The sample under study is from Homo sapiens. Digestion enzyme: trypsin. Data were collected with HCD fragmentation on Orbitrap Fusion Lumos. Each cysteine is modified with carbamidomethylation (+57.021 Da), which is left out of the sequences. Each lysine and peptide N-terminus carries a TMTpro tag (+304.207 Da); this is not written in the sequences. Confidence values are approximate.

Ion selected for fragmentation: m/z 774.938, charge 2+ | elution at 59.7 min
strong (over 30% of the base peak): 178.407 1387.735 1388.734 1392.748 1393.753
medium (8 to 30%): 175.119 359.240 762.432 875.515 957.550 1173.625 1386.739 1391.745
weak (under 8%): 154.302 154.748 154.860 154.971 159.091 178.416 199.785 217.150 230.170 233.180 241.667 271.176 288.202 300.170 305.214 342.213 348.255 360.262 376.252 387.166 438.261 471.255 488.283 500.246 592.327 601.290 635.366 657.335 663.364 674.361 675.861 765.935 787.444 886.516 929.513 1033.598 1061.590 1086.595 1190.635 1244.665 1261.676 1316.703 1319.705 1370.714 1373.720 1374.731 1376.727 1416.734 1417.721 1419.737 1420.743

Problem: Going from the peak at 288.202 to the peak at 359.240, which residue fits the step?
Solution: Delta = 71.038; match: alanine (A) (residue mass 71.037).

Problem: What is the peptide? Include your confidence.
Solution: ASEAVLWEALR
ID confidence: 99%
Could also be: none close

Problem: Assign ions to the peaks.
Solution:
159.09	W immonium
175.12	y(1)
271.18	y(2)-NH3
288.20	y(2)
305.21	intact tag
342.21	y(3)-NH3
348.26	a(1)
359.24	y(3)
376.25	b(1)
387.17	int WEA
471.26	y(4)-NH3
488.28	y(4)
592.33	b(3)
635.37	a(4)
657.34	y(5)-NH3
663.36	b(4)
674.36	y(5)
762.43	b(5)
765.94	prec-H2O++
787.44	y(6)
875.52	b(6)
886.52	y(7)
957.55	y(8)
1033.60	a(7)
1061.59	b(7)
1086.60	y(9)
1173.63	y(10)
1190.64	b(8)
1261.68	b(9)

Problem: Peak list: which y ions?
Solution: y1, y2, y3, y4, y5, y6, y7, y8, y9 and y10.

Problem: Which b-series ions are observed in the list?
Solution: b1, b3, b4, b5, b6, b7, b8 and b9.